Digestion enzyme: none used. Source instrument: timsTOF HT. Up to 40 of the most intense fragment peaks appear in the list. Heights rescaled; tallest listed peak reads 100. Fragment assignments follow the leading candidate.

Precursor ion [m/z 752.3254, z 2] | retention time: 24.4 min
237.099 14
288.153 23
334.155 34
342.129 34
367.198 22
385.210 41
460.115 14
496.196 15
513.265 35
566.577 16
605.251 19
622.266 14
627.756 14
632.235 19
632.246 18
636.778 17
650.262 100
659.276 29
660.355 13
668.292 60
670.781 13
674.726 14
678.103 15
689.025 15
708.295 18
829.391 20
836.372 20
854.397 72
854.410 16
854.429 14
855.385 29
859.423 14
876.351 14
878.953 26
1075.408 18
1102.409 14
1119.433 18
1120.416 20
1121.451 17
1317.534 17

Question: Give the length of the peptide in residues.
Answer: 13 amino acid residues.

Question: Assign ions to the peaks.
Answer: b5 at 650.262, y8 at 854.397, internal PEDQPT at 668.292, y4 at 385.210, y5 at 513.265, internal PED at 342.129, b2 at 334.155, y3 at 288.153, y4-H2O at 367.198, y8-H2O at 836.372, b5-H2O at 632.246, b9 at 1119.433, b11 at 1317.534, a5 at 622.266, b9-NH3 at 1102.409, b7 at 876.351

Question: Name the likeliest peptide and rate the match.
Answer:
#1 FWDSNPEDQPTPA (confidence 99%)

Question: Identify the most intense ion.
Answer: The m/z 650.262 peak is b5, meaning the first 5 residues (FWDSN), charge 1+.

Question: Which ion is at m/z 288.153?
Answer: The ion y3 accounts for m/z 288.153: the last 3 residues (TPA), charge 1+.

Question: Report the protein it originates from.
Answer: Apolipoprotein C-III (Apoc3, P33622), residues 84 to 96.